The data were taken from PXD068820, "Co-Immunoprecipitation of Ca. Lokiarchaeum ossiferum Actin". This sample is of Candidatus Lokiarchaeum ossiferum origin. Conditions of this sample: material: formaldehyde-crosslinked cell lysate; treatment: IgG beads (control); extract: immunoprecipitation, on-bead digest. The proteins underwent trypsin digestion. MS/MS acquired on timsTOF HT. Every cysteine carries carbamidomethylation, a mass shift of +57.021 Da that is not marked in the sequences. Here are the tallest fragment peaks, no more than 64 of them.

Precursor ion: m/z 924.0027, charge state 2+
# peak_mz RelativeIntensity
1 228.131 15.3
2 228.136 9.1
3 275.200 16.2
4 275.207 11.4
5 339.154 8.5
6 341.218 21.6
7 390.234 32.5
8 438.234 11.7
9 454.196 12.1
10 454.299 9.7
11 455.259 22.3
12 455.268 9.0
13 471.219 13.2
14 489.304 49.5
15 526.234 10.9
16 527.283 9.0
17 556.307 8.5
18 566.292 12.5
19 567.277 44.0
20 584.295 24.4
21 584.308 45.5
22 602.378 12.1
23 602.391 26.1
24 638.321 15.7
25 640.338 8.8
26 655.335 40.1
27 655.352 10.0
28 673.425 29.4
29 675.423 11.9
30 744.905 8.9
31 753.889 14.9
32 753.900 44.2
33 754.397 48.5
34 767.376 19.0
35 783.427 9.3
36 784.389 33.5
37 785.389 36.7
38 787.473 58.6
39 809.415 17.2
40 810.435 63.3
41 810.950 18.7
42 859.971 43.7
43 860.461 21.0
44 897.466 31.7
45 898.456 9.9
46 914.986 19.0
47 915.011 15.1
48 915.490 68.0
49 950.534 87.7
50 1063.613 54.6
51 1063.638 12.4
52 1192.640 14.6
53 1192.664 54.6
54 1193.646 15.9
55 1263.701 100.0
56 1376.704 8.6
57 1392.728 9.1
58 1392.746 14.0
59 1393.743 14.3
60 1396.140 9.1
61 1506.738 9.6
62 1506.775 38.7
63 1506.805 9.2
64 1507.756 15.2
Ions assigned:
275.207  y(2) +KK
390.234  y(3) +D
489.304  y(4) +V
602.391  y(5) +L
673.425  y(6) +A
787.473  y(7) +N
950.534  y(8) +Y
1063.613  y(9) +L
1192.664  y(10) +E
1263.701  y(11) +A
1392.746  y(12) +E
1506.775  y(13) +N
753.889  y(13)++
810.435  y(14)++ +I
859.971  y(15)++ +V
228.136  b(3) +GAV
341.218  b(4) +I
455.259  b(5) +N
584.308  b(6) +E
655.335  b(7) +A
784.389  b(8) +E
897.466  b(9) +L
438.234  b(5)-NH3
566.292  b(6)-H2O
567.277  b(6)-NH3
638.321  b(7)-NH3
556.307  a(6)
914.986  prec-H2O++
915.490  prec-NH3++
1393.743  y(12) iso1
Suggested sequence: GAVINEAELYNALVDKK (prob. 0.99)
PTMs: none; Chemical formula: C82H135N21O27; Mass error: +3.9 ppm; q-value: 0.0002; Protein match: Glyoxylate reductase (NEF87_002044, A0ABY6HQJ2); Position in protein: 237-253; Taxon: Candidatus Lokiarchaeum; Order not shown by the fragments: G1-A2